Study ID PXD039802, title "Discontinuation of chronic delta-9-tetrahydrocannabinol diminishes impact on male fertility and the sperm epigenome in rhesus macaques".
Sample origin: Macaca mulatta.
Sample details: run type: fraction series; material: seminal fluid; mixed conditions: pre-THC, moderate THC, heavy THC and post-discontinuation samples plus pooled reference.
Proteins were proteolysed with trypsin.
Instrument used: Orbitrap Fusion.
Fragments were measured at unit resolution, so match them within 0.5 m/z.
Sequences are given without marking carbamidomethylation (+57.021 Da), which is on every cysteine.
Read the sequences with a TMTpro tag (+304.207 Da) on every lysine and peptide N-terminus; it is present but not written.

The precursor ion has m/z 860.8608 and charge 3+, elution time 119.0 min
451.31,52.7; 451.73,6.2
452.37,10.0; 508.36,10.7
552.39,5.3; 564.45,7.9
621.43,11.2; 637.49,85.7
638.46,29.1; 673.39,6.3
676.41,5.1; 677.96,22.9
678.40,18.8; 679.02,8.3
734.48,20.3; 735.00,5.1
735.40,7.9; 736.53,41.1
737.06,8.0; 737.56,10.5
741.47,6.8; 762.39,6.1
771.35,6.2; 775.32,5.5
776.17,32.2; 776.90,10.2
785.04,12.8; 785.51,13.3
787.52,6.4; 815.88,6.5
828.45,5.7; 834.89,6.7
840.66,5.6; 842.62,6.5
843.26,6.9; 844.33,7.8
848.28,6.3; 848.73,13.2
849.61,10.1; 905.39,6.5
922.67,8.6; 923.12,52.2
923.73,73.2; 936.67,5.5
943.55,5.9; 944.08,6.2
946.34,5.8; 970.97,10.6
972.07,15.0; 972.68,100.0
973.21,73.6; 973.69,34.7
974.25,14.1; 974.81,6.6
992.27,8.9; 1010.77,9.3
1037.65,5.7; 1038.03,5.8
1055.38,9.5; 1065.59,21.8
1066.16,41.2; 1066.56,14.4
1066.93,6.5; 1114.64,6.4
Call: ILVVSNPVDILTYIVWK (probable, 90%)
Molecular formula: C112[13C]14H204N22[15N]4O30 | Monoisotopic mass: 2579.5588 Da | Precursor error: +0.7 ppm | Matched intensity: 44% | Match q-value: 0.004 | Neutral mass: 2579.561 Da | Order not shown by the fragments: I1-D9, Y13-I14
Peak labels:
- y1, 451.31
- y2, 637.49
- y3, 736.53
- b9^2, 621.43
- b10^2, 677.96
- b11^2, 734.48
- b12^2, 785.04
- b14^2, 923.12
- b15^2, 972.68
- b16^2, 1065.59
- b12-18^2, 776.17
- y2+i, 638.46